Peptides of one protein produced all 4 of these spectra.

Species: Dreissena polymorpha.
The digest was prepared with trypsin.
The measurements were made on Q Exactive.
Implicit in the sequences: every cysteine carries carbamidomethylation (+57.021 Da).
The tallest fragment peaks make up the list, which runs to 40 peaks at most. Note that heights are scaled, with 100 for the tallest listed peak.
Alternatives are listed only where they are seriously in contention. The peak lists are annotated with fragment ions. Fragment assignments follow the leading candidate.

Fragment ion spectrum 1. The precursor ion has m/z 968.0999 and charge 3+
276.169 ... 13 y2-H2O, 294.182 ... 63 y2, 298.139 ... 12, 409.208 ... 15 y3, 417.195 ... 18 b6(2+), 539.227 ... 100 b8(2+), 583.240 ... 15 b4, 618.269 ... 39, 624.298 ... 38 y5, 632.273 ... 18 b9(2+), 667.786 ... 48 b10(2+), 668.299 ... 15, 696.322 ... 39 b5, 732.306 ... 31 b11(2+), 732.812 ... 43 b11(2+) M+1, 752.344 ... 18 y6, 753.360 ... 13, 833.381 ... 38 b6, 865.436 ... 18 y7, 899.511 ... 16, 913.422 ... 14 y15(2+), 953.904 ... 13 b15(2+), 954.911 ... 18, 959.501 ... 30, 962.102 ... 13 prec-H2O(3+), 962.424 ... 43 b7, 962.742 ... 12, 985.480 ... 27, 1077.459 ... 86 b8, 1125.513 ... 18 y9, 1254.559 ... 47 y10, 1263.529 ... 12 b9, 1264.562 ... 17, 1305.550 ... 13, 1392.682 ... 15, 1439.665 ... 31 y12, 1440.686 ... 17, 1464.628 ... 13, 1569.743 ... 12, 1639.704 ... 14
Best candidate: HRCEIHEDWAEGKEEMLQSQDFK
P(correct): 0.99

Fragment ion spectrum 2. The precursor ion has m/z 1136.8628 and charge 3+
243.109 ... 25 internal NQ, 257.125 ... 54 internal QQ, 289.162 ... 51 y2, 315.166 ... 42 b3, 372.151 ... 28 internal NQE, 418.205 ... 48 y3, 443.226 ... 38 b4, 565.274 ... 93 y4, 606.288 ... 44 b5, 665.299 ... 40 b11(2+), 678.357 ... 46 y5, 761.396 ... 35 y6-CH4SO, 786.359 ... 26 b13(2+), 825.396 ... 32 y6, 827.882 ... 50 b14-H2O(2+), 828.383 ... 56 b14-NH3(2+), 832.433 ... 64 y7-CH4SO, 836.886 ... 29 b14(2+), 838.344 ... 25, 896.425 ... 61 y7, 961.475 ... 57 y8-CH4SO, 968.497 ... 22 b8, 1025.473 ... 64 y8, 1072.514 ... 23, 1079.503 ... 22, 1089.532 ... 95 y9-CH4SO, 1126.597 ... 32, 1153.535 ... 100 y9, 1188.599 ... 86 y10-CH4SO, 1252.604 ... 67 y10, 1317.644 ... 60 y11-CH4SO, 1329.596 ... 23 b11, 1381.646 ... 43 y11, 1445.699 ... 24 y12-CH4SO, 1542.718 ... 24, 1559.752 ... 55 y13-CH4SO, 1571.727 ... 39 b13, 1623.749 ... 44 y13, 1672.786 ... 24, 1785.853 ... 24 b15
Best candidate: SVQQYKPHMDDLETINQEVQEAM[Oxidation]IFENR
P(correct): 0.99

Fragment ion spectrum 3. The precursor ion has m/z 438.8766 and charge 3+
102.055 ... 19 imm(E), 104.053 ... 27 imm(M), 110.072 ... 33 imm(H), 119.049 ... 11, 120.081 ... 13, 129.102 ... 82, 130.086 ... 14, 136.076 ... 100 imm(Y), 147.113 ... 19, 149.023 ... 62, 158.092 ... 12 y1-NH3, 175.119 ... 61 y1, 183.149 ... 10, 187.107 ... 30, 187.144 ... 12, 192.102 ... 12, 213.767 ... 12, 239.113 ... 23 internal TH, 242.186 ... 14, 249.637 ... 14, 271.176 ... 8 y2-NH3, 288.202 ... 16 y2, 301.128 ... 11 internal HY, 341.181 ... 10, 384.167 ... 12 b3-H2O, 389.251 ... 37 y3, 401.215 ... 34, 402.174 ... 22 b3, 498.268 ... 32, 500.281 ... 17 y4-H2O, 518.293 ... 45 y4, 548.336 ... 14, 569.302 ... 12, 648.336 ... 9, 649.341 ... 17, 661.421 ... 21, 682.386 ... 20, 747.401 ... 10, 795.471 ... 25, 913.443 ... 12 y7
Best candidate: YTHYTMETLR
P(correct): 0.99

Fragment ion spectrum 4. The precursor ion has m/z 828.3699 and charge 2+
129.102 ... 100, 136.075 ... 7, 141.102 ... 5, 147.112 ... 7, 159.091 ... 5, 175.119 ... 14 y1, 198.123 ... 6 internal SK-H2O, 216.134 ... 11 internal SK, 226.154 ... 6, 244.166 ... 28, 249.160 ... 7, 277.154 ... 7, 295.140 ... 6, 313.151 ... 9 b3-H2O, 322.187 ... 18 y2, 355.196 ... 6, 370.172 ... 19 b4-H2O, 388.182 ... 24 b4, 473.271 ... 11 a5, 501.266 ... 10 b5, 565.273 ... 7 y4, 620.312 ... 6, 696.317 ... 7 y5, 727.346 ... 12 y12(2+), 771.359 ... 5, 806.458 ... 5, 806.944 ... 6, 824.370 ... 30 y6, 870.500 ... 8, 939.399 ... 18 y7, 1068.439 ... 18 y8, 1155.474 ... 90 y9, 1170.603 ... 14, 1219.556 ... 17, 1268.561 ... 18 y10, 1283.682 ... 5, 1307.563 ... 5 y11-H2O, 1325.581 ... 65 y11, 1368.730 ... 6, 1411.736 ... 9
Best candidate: DSKGISEDQMNEFR
P(correct): 0.99

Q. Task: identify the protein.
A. F-actin cross-linking protein (DPMN_090261, A0A9D4KXE1).

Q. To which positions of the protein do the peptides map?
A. HRCEIHEDWAEGKEEMLQSQDFK (400-422), SVQQYKPHMDDLETINQEVQEAMIFENR (675-702), YTHYTMETLR (703-712), DSKGISEDQMNEFR (737-750).

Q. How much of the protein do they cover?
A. covered=75; length=927 residues; coverage=8%